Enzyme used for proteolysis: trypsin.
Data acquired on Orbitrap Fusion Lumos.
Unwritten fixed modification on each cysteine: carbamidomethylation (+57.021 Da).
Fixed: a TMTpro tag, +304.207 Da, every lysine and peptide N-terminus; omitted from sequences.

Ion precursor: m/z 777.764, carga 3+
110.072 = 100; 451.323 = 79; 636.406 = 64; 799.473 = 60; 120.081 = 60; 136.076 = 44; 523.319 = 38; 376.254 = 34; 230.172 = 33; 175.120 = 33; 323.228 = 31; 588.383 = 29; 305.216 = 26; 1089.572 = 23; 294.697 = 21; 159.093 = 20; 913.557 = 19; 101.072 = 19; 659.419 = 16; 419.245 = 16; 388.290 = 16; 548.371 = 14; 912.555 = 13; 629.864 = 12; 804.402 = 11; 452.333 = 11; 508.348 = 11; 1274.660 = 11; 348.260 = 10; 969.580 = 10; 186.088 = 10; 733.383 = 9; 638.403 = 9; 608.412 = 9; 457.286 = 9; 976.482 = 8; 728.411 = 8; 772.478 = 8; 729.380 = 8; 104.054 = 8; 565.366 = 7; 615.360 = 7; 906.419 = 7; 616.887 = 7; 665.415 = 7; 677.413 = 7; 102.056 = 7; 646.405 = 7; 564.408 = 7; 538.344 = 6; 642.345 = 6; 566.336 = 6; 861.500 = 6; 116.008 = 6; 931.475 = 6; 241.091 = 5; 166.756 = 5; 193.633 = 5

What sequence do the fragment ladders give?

Converting the precursor at m/z 777.764 (3+) to neutral mass gives 2330.270 Da.

The y ions, taken from the C-terminus, build up from water plus a proton (19.018):
y1 451.323: +432.305 = K(+304.21)
y2 588.383: +137.060 = H
y3 659.419: +71.036 = A
What is left from the last y ion to MH+: 1671.86 = a gap of unknown composition

The b ions, taken from the N-terminus, build up from a proton (1.007):
b1 376.254: +375.247 = A with the terminal +304.21
b2 523.319: +147.065 = F
b3 636.406: +113.087 = L/I
b4 799.473: +163.067 = Y
b5 912.555: +113.082 = L/I
b6 969.580: +57.025 = G

Between the cleavages of b 969.580 and y 659.419, by the precursor mass: 703.29 = a gap of unknown composition

These steps get as far as AFLYLG<gap 703.29>AHK, leaving the gaps open. I and L are not distinguished.

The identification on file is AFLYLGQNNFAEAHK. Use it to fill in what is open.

703.29 Da is QNNFAE, whose residues add up to 703.293.
The whole peptide comes to 2330.267 Da, against 2330.270 measured.

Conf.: 99%
Fragment ions:
101.072: imm Q
102.056: imm E
110.072: imm H
120.081: imm F
136.076: imm Y
186.088: internal GQ
294.697: y2++
305.216: whole tag
348.260: a1+
376.254: b1+
451.323: y1+
523.319: b2+
588.383: y2+
608.412: a3+
636.406: b3+
659.419: y3+
799.473: b4+
912.555: b5+
969.580: b6+